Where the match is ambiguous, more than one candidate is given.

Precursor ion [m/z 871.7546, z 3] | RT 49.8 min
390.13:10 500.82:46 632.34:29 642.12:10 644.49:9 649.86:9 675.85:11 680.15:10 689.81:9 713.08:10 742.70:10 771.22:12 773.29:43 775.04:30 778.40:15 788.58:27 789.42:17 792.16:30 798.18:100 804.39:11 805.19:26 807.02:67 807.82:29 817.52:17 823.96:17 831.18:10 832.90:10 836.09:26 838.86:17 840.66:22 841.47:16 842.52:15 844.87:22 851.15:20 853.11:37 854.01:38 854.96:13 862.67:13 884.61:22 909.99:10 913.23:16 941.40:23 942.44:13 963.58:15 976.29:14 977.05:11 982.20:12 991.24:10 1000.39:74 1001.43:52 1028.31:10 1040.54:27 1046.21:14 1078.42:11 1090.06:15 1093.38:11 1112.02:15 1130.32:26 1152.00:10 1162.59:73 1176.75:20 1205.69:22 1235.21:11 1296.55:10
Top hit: TTSPATDAGHVQETSEPSLQ[Deamidated]ALESR [20%] / TTSPATDAGHVQ[Deamidated]ETSEPSLQALESR [15%] / TTSPATDAGHVQETSEPSLQALESR with an M+1 precursor [10%]
Ion assignments under the best match:
742.70,b15++
788.58,y14++
807.02,b16++
817.52,y7
1028.31,y19++
1078.42,y20++
1112.02,b22++
1162.59,y22++
1176.75,b23++

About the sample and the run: Proteolysis: trypsin. Fragmentation = CID. Fragment masses are of low resolution, good to about 0.5 m/z.